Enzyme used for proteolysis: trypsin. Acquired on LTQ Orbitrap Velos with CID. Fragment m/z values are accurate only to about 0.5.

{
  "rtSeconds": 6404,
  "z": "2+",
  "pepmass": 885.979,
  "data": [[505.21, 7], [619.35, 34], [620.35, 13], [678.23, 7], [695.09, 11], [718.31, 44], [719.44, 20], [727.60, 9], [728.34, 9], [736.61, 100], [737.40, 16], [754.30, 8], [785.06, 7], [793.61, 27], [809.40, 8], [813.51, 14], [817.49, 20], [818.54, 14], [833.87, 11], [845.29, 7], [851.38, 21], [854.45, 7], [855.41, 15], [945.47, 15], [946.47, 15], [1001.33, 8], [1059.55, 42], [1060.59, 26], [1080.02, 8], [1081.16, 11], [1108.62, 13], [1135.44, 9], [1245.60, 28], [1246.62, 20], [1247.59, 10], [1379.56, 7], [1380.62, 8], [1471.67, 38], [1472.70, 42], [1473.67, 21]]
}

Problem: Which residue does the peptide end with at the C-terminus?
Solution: Lysine, written K.

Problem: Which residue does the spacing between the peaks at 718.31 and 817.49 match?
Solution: The step is 99.18; valine (V) has residue mass 99.07 and matches it.

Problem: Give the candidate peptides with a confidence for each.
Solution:
#1 NANPEWNQVVNLQIK[Label:2H(4)] | almost certain

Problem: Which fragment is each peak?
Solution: y12²⁺ (736.61); y6 (718.31); y9 (1059.55); y12+i (1472.70); y12 (1471.67); y5 (619.35); y10 (1245.60); y13²⁺ (793.61); y9+i (1060.59); y10+i (1246.62); y6+i (719.44); y7 (817.49); y8 (945.47); y5+i (620.35); b6-NH3 (695.09); b10-NH3 (1135.44); b7-NH3 (809.40); y4 (505.21); b12 (1379.56)

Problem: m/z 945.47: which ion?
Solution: At m/z 945.47 the ion is y8, which denotes the last 8 residues (QVVNLQIK), charge 1+.

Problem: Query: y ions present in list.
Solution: y4, y5, y6, y7, y8, y9, y10, y12 and y13.